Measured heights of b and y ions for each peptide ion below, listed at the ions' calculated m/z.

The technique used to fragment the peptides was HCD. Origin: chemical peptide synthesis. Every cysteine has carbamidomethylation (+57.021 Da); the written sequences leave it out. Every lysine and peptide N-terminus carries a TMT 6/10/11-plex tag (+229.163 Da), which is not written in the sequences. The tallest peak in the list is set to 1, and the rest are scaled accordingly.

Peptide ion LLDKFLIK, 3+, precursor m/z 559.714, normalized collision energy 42
343.254, 0.41 <b1> / 376.276, 1.00 <y1> /
456.338, 0.20 <b2> / 464.815, 0.18 <b4++> /
489.360, 0.39 <y2> / 538.349, 0.39 <b5++> /
553.889, 0.61 <y5++> / 571.365, 0.73 <b3> /
594.891, 0.30 <b6++> / 602.444, 0.22 <y3> /
611.402, 0.12 <y6++> / 651.433, 0.16 <b7++> /
667.944, 0.29 <y7++> / 749.512, 0.24 <y4>

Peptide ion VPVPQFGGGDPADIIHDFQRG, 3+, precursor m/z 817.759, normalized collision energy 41
232.140, 0.04 <y2> / 329.239, 0.68 <b1> /
360.199, 0.04 <y3> / 380.180, 0.15 <y6++> /
426.291, 0.18 <b2> / 436.722, 0.01 <y7++> /
507.267, 0.44 <y4> / 525.360, 1.00 <b3> /
550.778, 0.02 <y9++> / 586.296, 0.01 <y10++> /
622.294, 0.26 <y5> / 634.823, 0.03 <y11++> /
750.471, 0.18 <b5> / 759.353, 0.37 <y6> /
872.437, 0.22 <y7> / 897.540, 0.03 <b6> /
954.561, 0.01 <b7> / 985.521, 0.18 <y8> /
1100.548, 0.08 <y9> / 1171.585, 0.05 <y10> /
1183.631, 0.07 <b10> / 1268.638, 0.23 <y11> /
1466.748, 0.01 <b13> / 1554.729, 0.02 <y15>

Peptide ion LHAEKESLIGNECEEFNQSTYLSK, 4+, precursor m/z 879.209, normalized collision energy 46
240.660, 0.04 <b2++> / 343.254, 0.51 <b1> /
346.555, 0.04 <b5+++> / 376.276, 0.74 <y1> /
418.580, 0.17 <b7+++> / 456.275, 0.07 <b8+++> /
463.308, 1.00 <y2> / 480.313, 0.25 <b2> /
519.329, 0.10 <b5++> / 551.350, 0.11 <b3> /
576.392, 0.40 <y3> / 583.850, 0.29 <b6++> /
627.366, 0.48 <b7++> / 680.393, 0.09 <b4> /
683.908, 0.51 <b8++> / 739.455, 0.19 <y4> /
740.450, 0.33 <b9++> / 768.961, 0.08 <b10++> /
825.983, 0.26 <b11++> / 840.503, 0.14 <y5> /
890.504, 0.21 <b12++> / 927.535, 0.13 <y6>

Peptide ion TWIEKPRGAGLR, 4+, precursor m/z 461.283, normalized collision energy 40
175.119, 1.00 <y1> / 288.203, 0.04 <y2> /
315.196, 0.02 <y6++> / 331.218, 0.59 <b1> /
345.224, 0.11 <y3> / 361.903, 0.34 <y8+++> /
363.722, 0.22 <y7++> / 404.917, 0.03 <y9+++> /
416.262, 0.09 <y4> / 442.612, 0.06 <y10+++> /
457.283, 0.07 <b7+++> / 473.283, 0.56 <y5> /
476.291, 0.03 <b8+++> / 499.970, 0.03 <b9+++> /
504.638, 0.16 <y11+++> / 517.297, 0.86 <b2> /
518.977, 0.20 <b10+++> / 542.351, 0.06 <y8++> /
556.671, 0.12 <b11+++> / 558.845, 0.29 <b5++> /
606.872, 0.08 <y9++> / 607.371, 0.05 <b6++> /
629.384, 0.03 <y6> / 630.381, 0.33 <b3> /
663.414, 0.09 <y10++> / 685.421, 0.07 <b7++> /
726.437, 0.07 <y7> / 749.451, 0.03 <b9++> /
756.454, 0.14 <y11++> / 759.424, 0.22 <b4> /
777.961, 0.03 <b10++>

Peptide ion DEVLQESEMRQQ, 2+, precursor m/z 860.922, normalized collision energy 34
147.076, 0.07 <y1> / 275.135, 0.06 <y2> /
345.197, 0.68 <b1> / 431.236, 0.09 <y3> /
474.240, 1.00 <b2> / 562.277, 0.56 <y4> /
573.308, 0.78 <b3> / 686.392, 0.53 <b4> /
691.319, 0.04 <y5> / 723.858, 0.33 <b10++> /
778.351, 0.32 <y6> / 787.888, 0.15 <b11++> /
814.451, 0.36 <b5> / 907.394, 0.17 <y7> /
943.493, 0.27 <b6> / 1030.525, 0.14 <b7> /
1035.452, 0.23 <y8> / 1148.536, 0.25 <y9> /
1159.568, 0.20 <b8> / 1247.605, 0.17 <y10> /
1290.609, 0.06 <b9> / 1376.647, 0.25 <y11>

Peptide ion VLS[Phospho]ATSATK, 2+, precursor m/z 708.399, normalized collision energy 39
329.239, 1.00 <b1> / 376.276, 0.72 <y1> /
442.323, 0.36 <b2> / 477.323, 0.31 <y2> /
548.361, 0.21 <y3> / 635.393, 0.26 <y4> /
736.440, 0.17 <y5> / 807.477, 0.13 <y6>

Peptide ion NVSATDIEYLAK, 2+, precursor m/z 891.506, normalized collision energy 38
344.213, 1.00 <b1> / 376.276, 0.66 <y1> /
443.282, 0.42 <b2> / 447.313, 0.54 <y2> /
530.314, 0.30 <b3> / 560.397, 0.23 <y3> /
601.351, 0.17 <b4> / 702.398, 0.09 <b5> /
723.460, 0.20 <y4> / 817.425, 0.52 <b6> /
852.503, 0.12 <y5> / 930.509, 0.12 <b7> /
965.587, 0.15 <y6> / 1059.552, 0.25 <b8> /
1080.614, 0.05 <y7> / 1181.661, 0.07 <y8> /
1222.615, 0.13 <b9> / 1252.699, 0.04 <y9> /
1335.699, 0.05 <b10> / 1339.731, 0.08 <y10> /
1406.736, 0.03 <b11> / 1438.799, 0.02 <y11>

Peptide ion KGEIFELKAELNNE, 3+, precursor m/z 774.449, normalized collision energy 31
262.103, 0.50 <y2> / 294.218, 0.12 <b1++> /
376.146, 0.25 <y3> / 387.250, 1.00 <b3++> /
443.792, 0.50 <b4++> / 489.230, 0.12 <y4> /
517.326, 0.50 <b5++> / 581.847, 1.00 <b6++> /
638.389, 0.37 <b7++> / 718.385, 0.25 <y10++> /
817.018, 1.00 <b8++> / 852.537, 0.37 <b9++> /
886.576, 0.12 <b4> / 917.058, 0.87 <b10++> /
973.600, 0.50 <b11++> / 1030.622, 0.37 <b12++> /
1046.568, 0.25 <y7> / 1159.652, 0.12 <y8>

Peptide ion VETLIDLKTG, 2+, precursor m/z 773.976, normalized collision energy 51
329.239, 0.57 <b1> / 458.281, 1.00 <b2> /
534.345, 0.14 <y3> / 559.329, 0.78 <b3> /
647.429, 0.14 <y4> / 672.413, 0.28 <b4> /
762.456, 0.04 <y5> / 785.497, 0.07 <b5> /
900.524, 0.26 <b6> / 988.624, 0.02 <y7>